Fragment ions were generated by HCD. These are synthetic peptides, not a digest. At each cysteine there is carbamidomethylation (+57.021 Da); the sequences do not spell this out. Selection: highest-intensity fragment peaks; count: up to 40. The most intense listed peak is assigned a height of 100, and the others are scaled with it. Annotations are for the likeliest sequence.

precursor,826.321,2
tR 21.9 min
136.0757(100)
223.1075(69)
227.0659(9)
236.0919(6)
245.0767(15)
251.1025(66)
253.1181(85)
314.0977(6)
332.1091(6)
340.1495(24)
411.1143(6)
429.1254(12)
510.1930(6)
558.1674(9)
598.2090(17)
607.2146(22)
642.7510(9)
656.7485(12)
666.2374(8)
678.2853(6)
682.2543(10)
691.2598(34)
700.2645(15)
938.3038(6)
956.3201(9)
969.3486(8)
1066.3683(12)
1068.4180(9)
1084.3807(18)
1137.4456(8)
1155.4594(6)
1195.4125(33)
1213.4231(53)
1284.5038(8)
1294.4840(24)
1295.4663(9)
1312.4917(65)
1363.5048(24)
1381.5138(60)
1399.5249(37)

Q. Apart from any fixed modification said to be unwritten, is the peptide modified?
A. No, nothing to report.

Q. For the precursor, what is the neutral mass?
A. 1650.627 Da; that is (m/z − 1.00728) times 2.

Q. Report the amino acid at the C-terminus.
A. It is alanine (A).

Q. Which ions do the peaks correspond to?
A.
* 253.1181 = y2 +YA
* 340.1495 = y3 +S
* 245.0767 = b2 +ED
* 332.1091 = b3 +S
* 956.3201 = b8
* 1084.3807 = b9 +Q
* 1213.4231 = b10 +E
* 607.2146 = b10^2
* 1312.4917 = b11 +V
* 656.7485 = b11^2
* 1399.5249 = b12 +S
* 700.2645 = b12^2
* 227.0659 = b2-H2O
* 314.0977 = b3-H2O
* 429.1254 = b4-H2O
* 558.1674 = b5-H2O
* 938.3038 = b8-H2O
* 1066.3683 = b9-H2O
* 1195.4125 = b10-H2O
* 598.2090 = b10-H2O^2
* 1294.4840 = b11-H2O
* 1295.4663 = b11-NH3
* 1381.5138 = b12-H2O
* 691.2598 = b12-H2O^2
* 1284.5038 = a11
* 223.1075 = internal SY-CO
* 251.1025 = internal SY
* 510.1930 = internal EQDH
* 136.0757 = Y immonium

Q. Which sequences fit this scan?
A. EDSDEQDHQEVSYA - 0.99